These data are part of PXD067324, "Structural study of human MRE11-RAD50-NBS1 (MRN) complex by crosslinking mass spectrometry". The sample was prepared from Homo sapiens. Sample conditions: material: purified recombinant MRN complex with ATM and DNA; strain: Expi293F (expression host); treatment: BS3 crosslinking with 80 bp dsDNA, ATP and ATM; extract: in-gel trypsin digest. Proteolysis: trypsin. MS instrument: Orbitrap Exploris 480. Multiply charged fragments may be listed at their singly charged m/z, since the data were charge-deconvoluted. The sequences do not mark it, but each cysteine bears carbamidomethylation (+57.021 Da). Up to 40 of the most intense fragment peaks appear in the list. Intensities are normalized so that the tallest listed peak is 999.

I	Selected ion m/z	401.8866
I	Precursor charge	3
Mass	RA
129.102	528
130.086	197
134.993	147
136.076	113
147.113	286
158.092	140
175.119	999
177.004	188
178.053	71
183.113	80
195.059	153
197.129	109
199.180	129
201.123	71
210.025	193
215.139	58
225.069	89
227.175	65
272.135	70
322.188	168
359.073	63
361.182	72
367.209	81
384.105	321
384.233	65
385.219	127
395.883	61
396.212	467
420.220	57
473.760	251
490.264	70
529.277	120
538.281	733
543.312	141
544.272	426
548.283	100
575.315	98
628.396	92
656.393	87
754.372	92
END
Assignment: KELREPQ(+0.98)FR, high, 98%
Modified residues: deamidation on Q7
Molecular formula: C53H86N16O16
Calculated monoisotopic mass: 1202.6408 Da
Intensity explained: 41%
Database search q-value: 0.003
Protein match: DNA repair protein RAD50 (RAD50, Q92878)
Organism: Homo sapiens
Precursor neutral mass: 1202.638 Da
Order not shown by the fragments: L3-E5, P6-Q7
Ions assigned:
y1 175.119
y8^2+ 538.281
precursor-17^3+ 396.212
y7^2+ 473.760
y2 322.188
y1-17 158.092
y8-18^2+ 529.277
y4 548.283
precursor-18^3+ 395.883